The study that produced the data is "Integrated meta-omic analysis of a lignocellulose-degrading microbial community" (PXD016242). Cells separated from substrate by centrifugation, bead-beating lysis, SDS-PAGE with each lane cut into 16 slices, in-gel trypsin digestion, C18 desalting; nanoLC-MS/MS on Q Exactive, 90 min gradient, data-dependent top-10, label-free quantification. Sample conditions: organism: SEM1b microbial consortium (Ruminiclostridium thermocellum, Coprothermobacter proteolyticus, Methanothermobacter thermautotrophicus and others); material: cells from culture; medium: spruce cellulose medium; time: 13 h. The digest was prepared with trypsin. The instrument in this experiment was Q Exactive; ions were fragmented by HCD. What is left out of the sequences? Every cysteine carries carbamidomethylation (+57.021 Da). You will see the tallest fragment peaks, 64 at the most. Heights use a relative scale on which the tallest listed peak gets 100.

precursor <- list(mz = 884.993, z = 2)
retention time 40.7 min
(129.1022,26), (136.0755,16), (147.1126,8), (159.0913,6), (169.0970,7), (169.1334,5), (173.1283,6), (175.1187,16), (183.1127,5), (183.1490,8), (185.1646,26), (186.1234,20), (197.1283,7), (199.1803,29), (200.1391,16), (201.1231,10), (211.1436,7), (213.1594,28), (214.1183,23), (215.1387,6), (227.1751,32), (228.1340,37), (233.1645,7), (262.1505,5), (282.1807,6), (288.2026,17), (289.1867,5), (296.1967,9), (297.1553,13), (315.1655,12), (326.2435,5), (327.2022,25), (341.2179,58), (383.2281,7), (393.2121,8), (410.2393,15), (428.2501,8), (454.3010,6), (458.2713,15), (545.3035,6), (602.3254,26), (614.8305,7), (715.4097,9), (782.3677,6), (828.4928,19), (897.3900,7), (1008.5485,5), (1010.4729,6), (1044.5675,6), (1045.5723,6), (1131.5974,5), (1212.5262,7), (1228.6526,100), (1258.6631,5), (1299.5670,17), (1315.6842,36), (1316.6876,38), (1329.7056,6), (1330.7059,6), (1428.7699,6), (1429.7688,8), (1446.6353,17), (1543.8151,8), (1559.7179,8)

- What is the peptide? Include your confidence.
  ILNLSPSTDLLGSPVSR
Estimated confidence: 0.99

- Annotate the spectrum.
  - y1, 175.1187
- y2, 262.1505
- y4, 458.2713
- y5, 545.3035
- y6, 602.3254
- y7, 715.4097
- y8, 828.4928
- y10, 1044.5675
- y11, 1131.5974
- y12, 1228.6526
- y12^2+, 614.8305
- y13, 1315.6842
- y14, 1428.7699
- b2, 227.1751
- b3, 341.2179
- b4, 454.3010
- a2, 199.1803
- int. PV-CO, 169.1334
- int. LS-CO, 173.1283
- int. LS-H2O, 183.1127
- int. PV, 197.1283
- int. LN-CO, 200.1391
- int. LS, 201.1231
- int. LN, 228.1340
- int. NLS-H2O, 297.1553
- int. NLS, 315.1655
- int. LNLS, 428.2501
- y10 13C, 1045.5723
- y13 13C, 1316.6876
- y14 13C, 1429.7688

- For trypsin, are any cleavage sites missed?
  Missed sites: 0.

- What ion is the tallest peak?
  m/z: 1228.6526 | Ion: y12 | Description: the last 12 residues (PSTDLLGSPVSR), charge 1+